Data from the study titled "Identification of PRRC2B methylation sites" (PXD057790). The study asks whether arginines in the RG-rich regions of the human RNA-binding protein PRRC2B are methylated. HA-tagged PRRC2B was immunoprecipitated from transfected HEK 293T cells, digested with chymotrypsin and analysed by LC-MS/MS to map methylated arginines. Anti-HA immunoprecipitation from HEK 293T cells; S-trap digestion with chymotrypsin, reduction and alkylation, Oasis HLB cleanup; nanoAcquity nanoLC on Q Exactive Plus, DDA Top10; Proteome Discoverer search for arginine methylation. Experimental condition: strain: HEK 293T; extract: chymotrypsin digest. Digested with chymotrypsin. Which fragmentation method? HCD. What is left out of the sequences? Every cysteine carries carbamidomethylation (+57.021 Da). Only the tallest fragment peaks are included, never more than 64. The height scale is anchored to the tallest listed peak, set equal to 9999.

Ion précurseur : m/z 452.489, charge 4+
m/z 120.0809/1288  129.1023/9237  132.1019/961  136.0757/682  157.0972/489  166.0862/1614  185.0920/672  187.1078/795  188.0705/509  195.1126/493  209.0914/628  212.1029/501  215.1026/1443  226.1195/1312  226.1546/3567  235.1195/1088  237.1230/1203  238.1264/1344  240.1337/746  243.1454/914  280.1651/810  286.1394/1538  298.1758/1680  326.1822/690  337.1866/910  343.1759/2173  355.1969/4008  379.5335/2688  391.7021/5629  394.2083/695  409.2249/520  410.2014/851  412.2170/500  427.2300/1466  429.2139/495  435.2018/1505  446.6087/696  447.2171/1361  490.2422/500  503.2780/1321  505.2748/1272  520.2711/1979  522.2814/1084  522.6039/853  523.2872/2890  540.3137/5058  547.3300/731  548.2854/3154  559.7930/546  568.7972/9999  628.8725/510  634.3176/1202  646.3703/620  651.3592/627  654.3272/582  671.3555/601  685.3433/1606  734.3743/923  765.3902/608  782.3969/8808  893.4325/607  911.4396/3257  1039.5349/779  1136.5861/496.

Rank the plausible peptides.
KNPSLMPKEPHIREM (firm)

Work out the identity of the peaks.
internal PS-CO: 157.0972
internal PS: 185.0920
internal NP: 212.1029
b2-NH3: 226.1195
internal PK: 226.1546
internal PH: 235.1195
b2: 243.1454
internal PSL-H2O: 280.1651
internal PSL: 298.1758
internal PKE-H2O: 337.1866
y5++: 343.1759
internal PKE: 355.1969
y9+++: 379.5335
y6++: 391.7021
b4-NH3: 410.2014
internal NPSL: 412.2170
b4: 427.2300
internal PSLM: 429.2139
y3: 435.2018
y7-H2O++: 447.2171
y8++: 520.2711
b5-NH3: 523.2872
b5: 540.3137
y4: 548.2854
y9-H2O++: 559.7930
y9++: 568.7972
y10++: 634.3176
b6-NH3: 654.3272
b6: 671.3555
y5: 685.3433
y12++: 734.3743
y6: 782.3969
y7-H2O: 893.4325
y7: 911.4396
y8: 1039.5349
y9: 1136.5861

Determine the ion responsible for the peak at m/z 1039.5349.
What appears at m/z 1039.5349 is y8, namely the last 8 residues (KEPHIREM), charge 1+.

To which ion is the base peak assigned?
The signal at m/z 568.7972 corresponds to y9++, namely the last 9 residues (PKEPHIREM), charge 2+.

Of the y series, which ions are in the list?
y3, y4, y5, y6, y7, y8, y9, y10 and y12.